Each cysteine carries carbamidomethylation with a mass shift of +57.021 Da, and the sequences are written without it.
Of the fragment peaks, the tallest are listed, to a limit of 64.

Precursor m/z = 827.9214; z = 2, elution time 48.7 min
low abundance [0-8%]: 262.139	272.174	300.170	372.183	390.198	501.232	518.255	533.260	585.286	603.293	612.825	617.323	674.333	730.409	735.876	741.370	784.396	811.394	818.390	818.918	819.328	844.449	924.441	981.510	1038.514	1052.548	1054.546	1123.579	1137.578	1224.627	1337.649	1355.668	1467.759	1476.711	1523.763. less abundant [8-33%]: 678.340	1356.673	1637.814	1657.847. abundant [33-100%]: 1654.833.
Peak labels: 262.139 = y2 +DK | 390.198 = y3 +Q | 518.255 = y4 +Q | 617.323 = y5 +V | 730.409 = y6 +L | 844.449 = y7 +N | 981.510 = y8 +H | 1052.548 = y9 +A | 1123.579 = y10 +A | 1224.627 = y11 +T | 612.825 = y11^2+ | 1355.668 = y12 +M | 678.340 = y12^2+ | 300.170 = b2 +WI | 603.293 = b5 +MTA | 674.333 = b6 +A | 811.394 = b7 +H | 1038.514 = b9 +NL | 1137.578 = b10 +V | 372.183 = y3-18 | 501.232 = y4-17 | 1337.649 = y12-18 | 585.286 = b5-18 | 272.174 = a2 | 818.918 = prec-18^2+ | 1654.833 = prec
Rank 1: WIMTAAHNLVQQDK
How sure: 0.99
Modifications: none
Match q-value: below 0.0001
Neutral mass: 1653.828 Da

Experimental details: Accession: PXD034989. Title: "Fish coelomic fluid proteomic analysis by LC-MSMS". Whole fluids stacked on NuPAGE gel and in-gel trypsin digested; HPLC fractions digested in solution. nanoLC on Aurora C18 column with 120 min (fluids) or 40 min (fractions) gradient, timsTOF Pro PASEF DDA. Proteins were subjected to digestion with trypsin. MS instrument: timsTOF Pro.